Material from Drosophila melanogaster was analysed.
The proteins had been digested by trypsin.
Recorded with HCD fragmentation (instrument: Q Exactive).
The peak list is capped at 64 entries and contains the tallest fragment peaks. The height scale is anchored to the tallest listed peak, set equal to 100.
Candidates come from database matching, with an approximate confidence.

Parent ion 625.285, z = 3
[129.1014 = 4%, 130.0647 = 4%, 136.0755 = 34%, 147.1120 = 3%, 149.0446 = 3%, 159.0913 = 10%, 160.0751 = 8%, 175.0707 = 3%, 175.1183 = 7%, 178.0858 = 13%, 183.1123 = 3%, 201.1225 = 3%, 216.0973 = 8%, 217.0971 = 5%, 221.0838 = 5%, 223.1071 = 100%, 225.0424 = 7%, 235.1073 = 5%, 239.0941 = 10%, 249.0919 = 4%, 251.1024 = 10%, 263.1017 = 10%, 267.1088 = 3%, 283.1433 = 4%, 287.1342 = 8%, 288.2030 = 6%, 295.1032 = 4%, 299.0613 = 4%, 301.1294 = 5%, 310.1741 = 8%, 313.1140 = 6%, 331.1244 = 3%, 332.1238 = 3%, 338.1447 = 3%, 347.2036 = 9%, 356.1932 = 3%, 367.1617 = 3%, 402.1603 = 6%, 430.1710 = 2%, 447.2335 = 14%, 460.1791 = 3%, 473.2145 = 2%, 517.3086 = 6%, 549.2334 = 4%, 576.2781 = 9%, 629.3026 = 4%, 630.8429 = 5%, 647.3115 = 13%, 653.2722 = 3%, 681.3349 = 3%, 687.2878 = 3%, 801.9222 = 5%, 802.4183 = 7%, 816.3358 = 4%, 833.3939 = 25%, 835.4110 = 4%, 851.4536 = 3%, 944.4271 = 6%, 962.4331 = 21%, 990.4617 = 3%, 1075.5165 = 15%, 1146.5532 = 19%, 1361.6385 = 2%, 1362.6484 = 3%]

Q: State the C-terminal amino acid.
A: It is lysine (K).

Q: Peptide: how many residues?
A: A total of 15 residues.

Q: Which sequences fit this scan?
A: SYFDSQALEWAEHYK, probability 0.99

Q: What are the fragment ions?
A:
129.1014: y1-H2O
136.0755: imm. Y
147.1120: y1
159.0913: imm. W
216.0973: internal-SQ
223.1071: a2
235.1073: internal-FD-CO
251.1024: b2
263.1017: internal-FD
267.1088: internal-EH
287.1342: internal-SQA
301.1294: internal-HY
310.1741: y2
313.1140: internal-DSQ-H2O
331.1244: internal-DSQ
338.1447: internal-AEH
402.1603: internal-DSQA
430.1710: internal-EHY
447.2335: y3
576.2781: y4
629.3026: y5-H2O
647.3115: y5
681.3349: y11^2
833.3939: y6
944.4271: y7-H2O
962.4331: y7
1075.5165: y8
1146.5532: y9
1361.6385: y11
1362.6484: y11 isotope

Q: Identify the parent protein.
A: Larval serum protein 2 (Lsp2, Q24388), residues 169 to 183.

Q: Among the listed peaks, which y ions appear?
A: y1, y2, y3, y4, y5, y6, y7, y8, y9 and y11.

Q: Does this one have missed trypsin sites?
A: None were missed.